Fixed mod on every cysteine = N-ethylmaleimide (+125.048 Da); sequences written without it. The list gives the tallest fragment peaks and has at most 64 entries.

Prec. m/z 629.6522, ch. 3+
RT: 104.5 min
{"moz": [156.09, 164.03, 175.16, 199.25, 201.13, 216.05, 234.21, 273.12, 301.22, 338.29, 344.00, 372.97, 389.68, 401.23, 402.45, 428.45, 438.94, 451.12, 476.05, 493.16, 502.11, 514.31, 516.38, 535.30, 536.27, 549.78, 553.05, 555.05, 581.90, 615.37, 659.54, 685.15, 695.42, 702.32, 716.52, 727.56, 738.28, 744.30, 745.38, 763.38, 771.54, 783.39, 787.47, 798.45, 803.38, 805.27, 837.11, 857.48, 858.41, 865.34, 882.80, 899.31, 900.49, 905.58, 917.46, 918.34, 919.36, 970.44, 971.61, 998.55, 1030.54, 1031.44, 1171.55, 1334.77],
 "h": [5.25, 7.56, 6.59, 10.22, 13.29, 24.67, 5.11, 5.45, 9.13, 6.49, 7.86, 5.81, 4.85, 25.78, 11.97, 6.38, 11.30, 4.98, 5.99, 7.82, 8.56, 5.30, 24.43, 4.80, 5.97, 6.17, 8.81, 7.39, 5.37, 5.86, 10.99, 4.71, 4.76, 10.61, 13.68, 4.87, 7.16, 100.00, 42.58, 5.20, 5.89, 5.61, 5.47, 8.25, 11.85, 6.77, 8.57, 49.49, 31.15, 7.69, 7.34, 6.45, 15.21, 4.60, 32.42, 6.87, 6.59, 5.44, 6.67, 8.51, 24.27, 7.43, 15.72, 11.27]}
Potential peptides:
  SQVTHYSNLLCDLLR - confident
Intensity explained: 62%; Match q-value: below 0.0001; Residues whose order the peaks leave open: V3-H5
Interpreted peaks:
y5: 744.30
y6: 857.48
y5 iso1: 745.38
b8: 917.46
y6 iso1: 858.41
y3: 401.23
b2: 216.05
y4: 516.38
b9: 1030.54
y9: 1171.55
y14^2+: 900.49
b6: 716.52
y3^2+: 201.13
b7: 803.38
y10: 1334.77
b5: 553.05
b9 iso1: 1031.44
b8 iso1: 918.34
y1: 175.16
b5-17: 536.27
y7: 970.44
b5-18: 535.30

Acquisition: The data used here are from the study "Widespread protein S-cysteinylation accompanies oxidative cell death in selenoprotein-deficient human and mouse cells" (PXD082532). Organisms in this study: Homo sapiens and Mus musculus. The sample: extract: in-gel tryptic digest. Proteolysis was carried out with trypsin. Recorded with HCD fragmentation (instrument: Orbitrap Fusion Lumos). Fragment masses are of low resolution, good to about 0.5 m/z.